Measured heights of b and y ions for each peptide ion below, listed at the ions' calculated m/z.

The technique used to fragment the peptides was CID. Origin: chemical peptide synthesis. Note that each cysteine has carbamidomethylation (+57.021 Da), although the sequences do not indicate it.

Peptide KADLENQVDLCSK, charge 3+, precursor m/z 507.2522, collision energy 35
mz: 147.113; intensity: 44; id: y1
mz: 158.087; intensity: 23; id: b3^2+
mz: 200.139; intensity: 78; id: b2
mz: 234.145; intensity: 325; id: y2
mz: 254.133; intensity: 53; id: y4^2+
mz: 279.150; intensity: 152; id: b5^2+
mz: 311.647; intensity: 448; id: y5^2+
mz: 315.166; intensity: 101; id: b3
mz: 336.172; intensity: 329; id: b6^2+
mz: 361.181; intensity: 1127; id: y6^2+
mz: 394.175; intensity: 580; id: y3
mz: 400.201; intensity: 4863; id: b7^2+
mz: 425.210; intensity: 496; id: y7^2+
mz: 428.250; intensity: 606; id: b4
mz: 449.735; intensity: 5015; id: b8^2+
mz: 482.232; intensity: 714; id: y8^2+
mz: 507.249; intensity: 11; id: b9^2+
mz: 507.260; intensity: 11; id: y4
mz: 546.753; intensity: 80; id: y9^2+
mz: 557.293; intensity: 1116; id: b5
mz: 563.791; intensity: 485; id: b10^2+
mz: 603.295; intensity: 103; id: y10^2+
mz: 622.286; intensity: 10000; id: y5
mz: 643.806; intensity: 390; id: b11^2+
mz: 660.809; intensity: 126; id: y11^2+
mz: 671.336; intensity: 555; id: b6
mz: 687.322; intensity: 389; id: b12^2+
mz: 696.327; intensity: 194; id: y12^2+
mz: 721.355; intensity: 3091; id: y6
mz: 799.394; intensity: 2944; id: b7
mz: 849.413; intensity: 88; id: y7
mz: 898.463; intensity: 184; id: b8
mz: 963.456; intensity: 8; id: y8
mz: 1013.490; intensity: 46; id: b9
mz: 1092.499; intensity: 3; id: y9
mz: 1126.574; intensity: 3; id: b10

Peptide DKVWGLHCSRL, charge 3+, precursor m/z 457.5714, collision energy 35
mz: 132.102; intensity: 38; id: y1
mz: 172.102; intensity: 6; id: b3^2+
mz: 188.121; intensity: 7; id: y3^2+
mz: 244.129; intensity: 1048; id: b2
mz: 265.142; intensity: 24; id: b4^2+
mz: 268.136; intensity: 91; id: y4^2+
mz: 288.203; intensity: 64; id: y2
mz: 293.653; intensity: 8; id: b5^2+
mz: 336.666; intensity: 1731; id: y5^2+
mz: 343.198; intensity: 1534; id: b3
mz: 350.195; intensity: 26; id: b6^2+
mz: 375.235; intensity: 694; id: y3
mz: 393.208; intensity: 404; id: y6^2+
mz: 421.719; intensity: 1550; id: y7^2+
mz: 498.740; intensity: 303; id: b8^2+
mz: 514.758; intensity: 297; id: y8^2+
mz: 529.277; intensity: 228; id: b4
mz: 535.266; intensity: 2559; id: y4
mz: 542.256; intensity: 74; id: b9^2+
mz: 564.293; intensity: 10000; id: y9^2+
mz: 586.298; intensity: 255; id: b5
mz: 620.306; intensity: 207; id: b10^2+
mz: 628.340; intensity: 151; id: y10^2+
mz: 672.325; intensity: 1058; id: y5
mz: 699.382; intensity: 496; id: b6
mz: 785.409; intensity: 96; id: y6
mz: 836.441; intensity: 40; id: b7
mz: 842.430; intensity: 626; id: y7
mz: 1028.509; intensity: 28; id: y8
mz: 1127.578; intensity: 1; id: y9

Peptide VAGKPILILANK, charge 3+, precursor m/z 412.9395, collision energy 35
mz: 131.081; intensity: 4; id: y2^2+
mz: 147.113; intensity: 65; id: y1
mz: 171.113; intensity: 995; id: b2
mz: 223.142; intensity: 630; id: y4^2+
mz: 227.145; intensity: 314; id: b5^2+
mz: 228.134; intensity: 67; id: b3
mz: 261.156; intensity: 201; id: y2
mz: 279.684; intensity: 1819; id: y5^2+
mz: 283.687; intensity: 168; id: b6^2+
mz: 332.193; intensity: 3079; id: y3
mz: 336.226; intensity: 349; id: y6^2+
mz: 340.229; intensity: 2625; id: b7^2+
mz: 356.229; intensity: 263; id: b4
mz: 392.768; intensity: 2; id: y7^2+
mz: 396.771; intensity: 2759; id: b8^2+
mz: 441.295; intensity: 184; id: y8^2+
mz: 445.277; intensity: 5913; id: y4
mz: 453.282; intensity: 773; id: b5
mz: 453.313; intensity: 773; id: b9^2+
mz: 488.831; intensity: 86; id: b10^2+
mz: 505.342; intensity: 34; id: y9^2+
mz: 533.853; intensity: 10000; id: y10^2+
mz: 558.361; intensity: 3127; id: y5
mz: 566.366; intensity: 828; id: b6
mz: 569.371; intensity: 3645; id: y11^2+
mz: 671.445; intensity: 253; id: y6
mz: 679.450; intensity: 3752; id: b7
mz: 784.529; intensity: 14; id: y7
mz: 792.534; intensity: 1147; id: b8
mz: 881.582; intensity: 454; id: y8
mz: 905.618; intensity: 12; id: b9

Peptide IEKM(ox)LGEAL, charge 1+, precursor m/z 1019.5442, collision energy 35
mz: 332.182; intensity: 3; id: y3
mz: 371.229; intensity: 578; id: b3
mz: 389.203; intensity: 381; id: y4
mz: 502.287; intensity: 258; id: y5
mz: 518.264; intensity: 2288; id: b4
mz: 631.348; intensity: 2620; id: b5
mz: 649.323; intensity: 1235; id: y6
mz: 688.370; intensity: 1105; id: b6
mz: 777.417; intensity: 4241; id: y7
mz: 817.412; intensity: 7051; id: b7
mz: 888.450; intensity: 10000; id: b8
mz: 906.460; intensity: 713; id: y8

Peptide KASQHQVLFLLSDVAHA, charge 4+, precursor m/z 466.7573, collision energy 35
mz: 144.089; intensity: 1; id: b3^2+
mz: 199.113; intensity: 101; id: y4^2+
mz: 200.139; intensity: 40; id: b2
mz: 208.119; intensity: 12; id: b4^2+
mz: 227.114; intensity: 238; id: y2
mz: 227.454; intensity: 238; id: b6^3+
mz: 256.627; intensity: 205; id: y5^2+
mz: 260.477; intensity: 16; id: b7^3+
mz: 276.648; intensity: 186; id: b5^2+
mz: 287.171; intensity: 14; id: b3
mz: 298.151; intensity: 1353; id: y3
mz: 298.171; intensity: 1353; id: b8^3+
mz: 300.143; intensity: 2837; id: y6^2+
mz: 340.677; intensity: 359; id: b6^2+
mz: 347.194; intensity: 34; id: b9^3+
mz: 390.212; intensity: 242; id: b7^2+
mz: 397.219; intensity: 1433; id: y4
mz: 413.227; intensity: 148; id: y8^2+
mz: 415.230; intensity: 83; id: b4
mz: 446.754; intensity: 471; id: b8^2+
mz: 489.937; intensity: 548; id: b13^3+
mz: 512.246; intensity: 2467; id: y5
mz: 520.288; intensity: 2466; id: b9^2+
mz: 522.959; intensity: 87; id: b14^3+
mz: 526.619; intensity: 36; id: y14^3+
mz: 543.303; intensity: 60; id: y10^2+
mz: 546.638; intensity: 178; id: b15^3+
mz: 552.289; intensity: 253; id: b5
mz: 555.630; intensity: 82; id: y15^3+
mz: 576.830; intensity: 10000; id: b10^2+
mz: 579.309; intensity: 443; id: y16^3+
mz: 592.325; intensity: 492; id: b16^3+
mz: 599.278; intensity: 6572; id: y6
mz: 633.372; intensity: 7681; id: b11^2+
mz: 676.888; intensity: 445; id: b12^2+
mz: 680.347; intensity: 27; id: b6
mz: 712.362; intensity: 535; id: y7
mz: 725.396; intensity: 208; id: y13^2+
mz: 734.401; intensity: 1819; id: b13^2+
mz: 779.416; intensity: 12; id: b7
mz: 783.936; intensity: 35; id: b14^2+
mz: 789.425; intensity: 13; id: y14^2+
mz: 819.454; intensity: 39; id: b15^2+
mz: 825.446; intensity: 14; id: y8
mz: 868.460; intensity: 9; id: y16^2+
mz: 892.500; intensity: 26; id: b8
mz: 1039.568; intensity: 9; id: b9
mz: 1085.599; intensity: 1; id: y10
mz: 1152.652; intensity: 3; id: b10

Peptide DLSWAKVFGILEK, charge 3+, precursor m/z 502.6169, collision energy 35
mz: 147.113; intensity: 14; id: y1
mz: 229.118; intensity: 874; id: b2
mz: 251.665; intensity: 21; id: y4^2+
mz: 276.155; intensity: 58; id: y2
mz: 280.176; intensity: 13; id: y5^2+
mz: 316.150; intensity: 200; id: b3
mz: 351.184; intensity: 50; id: b6^2+
mz: 353.710; intensity: 401; id: y6^2+
mz: 389.239; intensity: 163; id: y3
mz: 400.719; intensity: 166; id: b7^2+
mz: 403.245; intensity: 126; id: y7^2+
mz: 467.292; intensity: 159; id: y8^2+
mz: 474.253; intensity: 425; id: b8^2+
mz: 502.764; intensity: 38; id: b9^2+
mz: 502.811; intensity: 38; id: y9^2+
mz: 559.306; intensity: 612; id: b10^2+
mz: 559.345; intensity: 612; id: y5
mz: 573.267; intensity: 59; id: b5
mz: 595.850; intensity: 1192; id: y10^2+
mz: 615.848; intensity: 60; id: b11^2+
mz: 639.366; intensity: 10000; id: y11^2+
mz: 680.369; intensity: 59; id: b12^2+
mz: 701.362; intensity: 163; id: b6
mz: 706.413; intensity: 394; id: y6
mz: 800.430; intensity: 239; id: b7
mz: 805.482; intensity: 236; id: y7
mz: 933.577; intensity: 1; id: y8
mz: 947.499; intensity: 13; id: b8
mz: 1004.520; intensity: 7; id: b9
mz: 1004.614; intensity: 7; id: y9

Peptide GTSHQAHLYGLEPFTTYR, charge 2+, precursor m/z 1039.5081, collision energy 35
mz: 338.182; intensity: 182; id: y2
mz: 383.167; intensity: 205; id: b4
mz: 439.230; intensity: 308; id: y3
mz: 498.238; intensity: 11; id: b9^2+
mz: 511.226; intensity: 971; id: b5
mz: 540.278; intensity: 389; id: y4
mz: 542.277; intensity: 39; id: y9^2+
mz: 582.263; intensity: 1401; id: b6
mz: 583.291; intensity: 386; id: b11^2+
mz: 680.351; intensity: 31; id: y11^2+
mz: 687.346; intensity: 304; id: y5
mz: 696.339; intensity: 90; id: b13^2+
mz: 719.322; intensity: 1923; id: b7
mz: 748.880; intensity: 158; id: y12^2+
mz: 784.399; intensity: 10000; id: y6
mz: 820.397; intensity: 23; id: b15^2+
mz: 832.406; intensity: 4233; id: b8
mz: 848.428; intensity: 606; id: y14^2+
mz: 870.921; intensity: 75; id: b16^2+
mz: 913.441; intensity: 3181; id: y7
mz: 916.958; intensity: 1884; id: y15^2+
mz: 952.452; intensity: 315; id: b17^2+
mz: 960.474; intensity: 1553; id: y16^2+
mz: 995.469; intensity: 4558; id: b9
mz: 1010.997; intensity: 208; id: y17^2+
mz: 1026.526; intensity: 750; id: y8
mz: 1052.491; intensity: 582; id: b10
mz: 1083.547; intensity: 6816; id: y9
mz: 1165.575; intensity: 2389; id: b11
mz: 1246.610; intensity: 8447; id: y10
mz: 1294.617; intensity: 5518; id: b12
mz: 1359.694; intensity: 4617; id: y11
mz: 1391.670; intensity: 97; id: b13
mz: 1496.753; intensity: 4614; id: y12
mz: 1538.739; intensity: 248; id: b14
mz: 1567.790; intensity: 2927; id: y13
mz: 1639.786; intensity: 277; id: b15
mz: 1695.849; intensity: 518; id: y14
mz: 1740.834; intensity: 105; id: b16
mz: 1832.908; intensity: 12; id: y15
mz: 1903.897; intensity: 241; id: b17

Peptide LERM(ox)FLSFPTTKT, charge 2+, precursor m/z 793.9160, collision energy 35
mz: 243.134; intensity: 35; id: b2
mz: 248.160; intensity: 122; id: y2
mz: 349.208; intensity: 518; id: y3
mz: 399.235; intensity: 278; id: b3
mz: 447.750; intensity: 19; id: y8^2+
mz: 450.256; intensity: 127; id: y4
mz: 520.765; intensity: 263; id: b8^2+
mz: 546.270; intensity: 168; id: b4
mz: 547.309; intensity: 3179; id: y5
mz: 594.802; intensity: 76; id: y10^2+
mz: 619.816; intensity: 206; id: b10^2+
mz: 670.339; intensity: 448; id: b11^2+
mz: 672.853; intensity: 1752; id: y11^2+
mz: 693.339; intensity: 446; id: b5
mz: 694.377; intensity: 1082; id: y6
mz: 734.387; intensity: 2054; id: b12^2+
mz: 737.374; intensity: 87; id: y12^2+
mz: 781.409; intensity: 815; id: y7
mz: 806.423; intensity: 1550; id: b6
mz: 893.455; intensity: 1820; id: b7
mz: 894.493; intensity: 703; id: y8
mz: 1040.523; intensity: 10000; id: b8
mz: 1041.562; intensity: 3403; id: y9
mz: 1137.576; intensity: 123; id: b9
mz: 1188.597; intensity: 189; id: y10
mz: 1238.624; intensity: 1318; id: b10
mz: 1339.672; intensity: 2355; id: b11
mz: 1344.698; intensity: 25; id: y11
mz: 1467.766; intensity: 19; id: b12

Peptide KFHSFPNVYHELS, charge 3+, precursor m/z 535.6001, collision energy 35
mz: 207.118; intensity: 148; id: b3^2+
mz: 219.134; intensity: 351; id: y2
mz: 243.121; intensity: 76; id: y4^2+
mz: 250.634; intensity: 49; id: b4^2+
mz: 276.171; intensity: 171; id: b2
mz: 324.169; intensity: 1376; id: b5^2+
mz: 324.653; intensity: 1376; id: y5^2+
mz: 348.177; intensity: 121; id: y3
mz: 372.695; intensity: 679; id: b6^2+
mz: 374.187; intensity: 210; id: y6^2+
mz: 413.230; intensity: 1039; id: b3
mz: 429.716; intensity: 1589; id: b7^2+
mz: 431.209; intensity: 141; id: y7^2+
mz: 479.735; intensity: 10000; id: y8^2+
mz: 485.235; intensity: 23; id: y4
mz: 500.262; intensity: 263; id: b4
mz: 553.269; intensity: 471; id: y9^2+
mz: 560.782; intensity: 253; id: b9^2+
mz: 596.785; intensity: 258; id: y10^2+
mz: 629.312; intensity: 2561; id: b10^2+
mz: 647.330; intensity: 3806; id: b5
mz: 648.299; intensity: 3839; id: y5
mz: 665.315; intensity: 295; id: y11^2+
mz: 693.833; intensity: 4560; id: b11^2+
mz: 738.849; intensity: 666; id: y12^2+
mz: 744.383; intensity: 49; id: b6
mz: 747.367; intensity: 880; id: y6
mz: 750.375; intensity: 6393; id: b12^2+
mz: 858.426; intensity: 267; id: b7
mz: 861.410; intensity: 611; id: y7
mz: 957.494; intensity: 102; id: b8
mz: 958.463; intensity: 1060; id: y8
mz: 1105.531; intensity: 26; id: y9
mz: 1120.557; intensity: 83; id: b9
mz: 1192.563; intensity: 54; id: y10
mz: 1257.616; intensity: 2; id: b10

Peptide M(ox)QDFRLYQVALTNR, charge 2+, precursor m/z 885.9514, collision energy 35
mz: 276.101; intensity: 32; id: b2
mz: 289.162; intensity: 39; id: y2
mz: 390.210; intensity: 167; id: y3
mz: 391.128; intensity: 71; id: b3
mz: 401.233; intensity: 21; id: y7^2+
mz: 503.294; intensity: 172; id: y4
mz: 538.197; intensity: 58; id: b4
mz: 539.306; intensity: 30; id: y9^2+
mz: 549.755; intensity: 37; id: b8^2+
mz: 574.331; intensity: 261; id: y5
mz: 599.290; intensity: 39; id: b9^2+
mz: 617.357; intensity: 138; id: y10^2+
mz: 634.808; intensity: 68; id: b10^2+
mz: 673.399; intensity: 192; id: y6
mz: 690.891; intensity: 10000; id: y11^2+
mz: 691.350; intensity: 10000; id: b11^2+
mz: 694.298; intensity: 75; id: b5
mz: 741.874; intensity: 69; id: b12^2+
mz: 748.404; intensity: 532; id: y12^2+
mz: 801.458; intensity: 305; id: y7
mz: 807.382; intensity: 105; id: b6
mz: 812.434; intensity: 225; id: y13^2+
mz: 964.521; intensity: 305; id: y8
mz: 970.445; intensity: 79; id: b7
mz: 1077.605; intensity: 439; id: y9
mz: 1098.504; intensity: 78; id: b8
mz: 1197.572; intensity: 195; id: b9
mz: 1233.706; intensity: 11; id: y10
mz: 1268.609; intensity: 150; id: b10
mz: 1380.775; intensity: 21; id: y11
mz: 1381.693; intensity: 179; id: b11
mz: 1482.741; intensity: 70; id: b12
mz: 1495.802; intensity: 11; id: y12
mz: 1596.784; intensity: 142; id: b13
mz: 1623.860; intensity: 6; id: y13

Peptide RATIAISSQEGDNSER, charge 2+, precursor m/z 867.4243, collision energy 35
mz: 304.162; intensity: 131; id: y2
mz: 329.193; intensity: 179; id: b3
mz: 391.194; intensity: 249; id: y3
mz: 442.277; intensity: 275; id: b4
mz: 505.237; intensity: 7246; id: y4
mz: 511.213; intensity: 43; id: y9^2+
mz: 513.314; intensity: 655; id: b5
mz: 529.285; intensity: 23; id: b10^2+
mz: 611.271; intensity: 41; id: y11^2+
mz: 615.310; intensity: 61; id: b12^2+
mz: 620.263; intensity: 248; id: y5
mz: 626.398; intensity: 1527; id: b6
mz: 646.789; intensity: 32; id: y12^2+
mz: 672.331; intensity: 25; id: b13^2+
mz: 677.285; intensity: 3018; id: y6
mz: 703.331; intensity: 69; id: y13^2+
mz: 713.430; intensity: 690; id: b7
mz: 753.855; intensity: 276; id: y14^2+
mz: 780.368; intensity: 36; id: b15^2+
mz: 789.374; intensity: 136; id: y15^2+
mz: 800.462; intensity: 365; id: b8
mz: 806.328; intensity: 357; id: y7
mz: 928.521; intensity: 746; id: b9
mz: 934.386; intensity: 263; id: y8
mz: 1021.418; intensity: 608; id: y9
mz: 1057.564; intensity: 3179; id: b10
mz: 1108.450; intensity: 1095; id: y10
mz: 1114.585; intensity: 519; id: b11
mz: 1221.534; intensity: 756; id: y11
mz: 1229.612; intensity: 10000; id: b12
mz: 1292.571; intensity: 667; id: y12
mz: 1343.655; intensity: 529; id: b13
mz: 1405.655; intensity: 261; id: y13
mz: 1430.687; intensity: 267; id: b14
mz: 1506.703; intensity: 479; id: y14
mz: 1559.730; intensity: 2068; id: b15
mz: 1577.740; intensity: 1157; id: y15